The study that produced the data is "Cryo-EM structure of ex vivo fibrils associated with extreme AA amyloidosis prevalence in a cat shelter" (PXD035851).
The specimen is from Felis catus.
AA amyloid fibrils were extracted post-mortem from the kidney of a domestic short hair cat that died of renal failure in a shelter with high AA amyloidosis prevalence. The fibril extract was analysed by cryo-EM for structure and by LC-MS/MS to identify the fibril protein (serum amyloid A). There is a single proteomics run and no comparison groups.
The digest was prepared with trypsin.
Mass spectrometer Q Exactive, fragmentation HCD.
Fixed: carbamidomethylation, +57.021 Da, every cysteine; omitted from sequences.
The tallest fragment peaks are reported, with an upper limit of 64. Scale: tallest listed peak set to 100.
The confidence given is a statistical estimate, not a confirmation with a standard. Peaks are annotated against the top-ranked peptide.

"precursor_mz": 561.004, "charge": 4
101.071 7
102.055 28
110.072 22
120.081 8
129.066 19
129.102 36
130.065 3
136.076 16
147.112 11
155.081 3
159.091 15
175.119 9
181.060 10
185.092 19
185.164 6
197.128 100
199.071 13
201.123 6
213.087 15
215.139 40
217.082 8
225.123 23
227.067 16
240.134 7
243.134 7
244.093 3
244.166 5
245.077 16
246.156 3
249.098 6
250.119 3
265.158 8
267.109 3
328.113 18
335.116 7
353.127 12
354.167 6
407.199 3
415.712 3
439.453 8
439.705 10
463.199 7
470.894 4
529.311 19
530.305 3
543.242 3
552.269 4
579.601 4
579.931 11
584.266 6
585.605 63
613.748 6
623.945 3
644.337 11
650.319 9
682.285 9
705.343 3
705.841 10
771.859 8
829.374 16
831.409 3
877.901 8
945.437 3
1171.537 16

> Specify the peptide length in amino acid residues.
Residues: 18.

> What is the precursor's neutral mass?
2239.987 Da = 4 × (m/z − 1.00728).

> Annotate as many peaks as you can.
101.071 imm. Q, 102.055 a1, 129.102 y1-H2O, 147.112 y1, 159.091 imm. W, 185.092 int. DP-CO, 213.087 int. DP, 215.139 a2, 217.082 int. ED-CO, 225.123 b2-H2O, 227.067 int. ED-H2O, 243.134 b2, 244.093 int. DQ, 244.166 y2, 245.077 int. ED, 265.158 y4 2+, 328.113 int. DPD, 354.167 b3-H2O, 407.199 y6-NH3 2+, 415.712 y6 2+, 529.311 y4, 584.266 int. PDDQK, 585.605 y14 3+, 623.945 y15 3+, 644.337 y5, 650.319 y10 2+, 705.343 y11-H2O 2+, 705.841 y11-NH3 2+, 771.859 y12 2+, 829.374 y13 2+, 877.901 y14 2+, 945.437 y7, 1171.537 y9

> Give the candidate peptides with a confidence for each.
EIEDPDDQKPEDWDERPK
Probability correct: 99%

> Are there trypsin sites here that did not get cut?
None.